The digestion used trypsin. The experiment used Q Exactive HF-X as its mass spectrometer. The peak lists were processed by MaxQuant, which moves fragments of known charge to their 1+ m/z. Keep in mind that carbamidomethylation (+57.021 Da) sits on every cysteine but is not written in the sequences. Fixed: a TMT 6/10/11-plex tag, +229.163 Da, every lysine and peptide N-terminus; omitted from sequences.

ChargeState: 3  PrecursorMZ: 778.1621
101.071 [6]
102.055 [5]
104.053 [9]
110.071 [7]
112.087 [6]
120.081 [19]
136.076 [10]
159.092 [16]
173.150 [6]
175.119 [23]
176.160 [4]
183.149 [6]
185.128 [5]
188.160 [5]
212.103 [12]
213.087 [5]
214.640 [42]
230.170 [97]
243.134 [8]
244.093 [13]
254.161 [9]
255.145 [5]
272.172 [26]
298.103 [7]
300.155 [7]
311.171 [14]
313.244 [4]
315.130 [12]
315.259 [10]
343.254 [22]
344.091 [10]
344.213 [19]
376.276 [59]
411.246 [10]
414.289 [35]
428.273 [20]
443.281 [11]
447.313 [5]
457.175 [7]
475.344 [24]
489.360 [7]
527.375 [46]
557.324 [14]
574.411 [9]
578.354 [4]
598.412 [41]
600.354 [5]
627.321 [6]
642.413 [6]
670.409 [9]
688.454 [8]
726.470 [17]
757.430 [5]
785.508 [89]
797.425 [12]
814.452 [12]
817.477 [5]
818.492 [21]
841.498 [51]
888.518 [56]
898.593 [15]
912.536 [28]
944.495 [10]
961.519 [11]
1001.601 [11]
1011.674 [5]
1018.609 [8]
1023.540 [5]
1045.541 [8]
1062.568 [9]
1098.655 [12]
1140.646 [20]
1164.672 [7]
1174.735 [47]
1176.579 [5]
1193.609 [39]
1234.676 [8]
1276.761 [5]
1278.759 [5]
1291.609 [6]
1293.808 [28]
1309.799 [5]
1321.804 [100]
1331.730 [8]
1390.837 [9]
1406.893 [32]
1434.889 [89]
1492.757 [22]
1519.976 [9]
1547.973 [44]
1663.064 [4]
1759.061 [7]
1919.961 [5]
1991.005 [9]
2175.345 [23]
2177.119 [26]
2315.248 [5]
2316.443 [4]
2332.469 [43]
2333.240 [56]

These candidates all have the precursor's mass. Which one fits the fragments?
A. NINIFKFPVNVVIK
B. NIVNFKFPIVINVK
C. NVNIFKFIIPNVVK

Chosen: C (NVNIFKFIIPNVVK).

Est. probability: 0.99
Peak identities: 376.276: y1, 475.344: y2, 574.411: y3, 688.454: y4, 785.508: y5, 898.593: y6, 1011.674: y7, 1663.064: y10, 344.213: b1, 443.281: b2, 557.324: b3, 670.409: b4, 817.477: b5, 1174.735: b6, 1321.804: b7, 1434.889: b8, 1547.973: b9, 1759.061: b11, 642.413: a4, 1293.808: a7, 1406.893: a8, 1519.976: a9, 2332.469: precursor, 311.171: int. PNV, 120.081: imm. F, 230.170: intact tag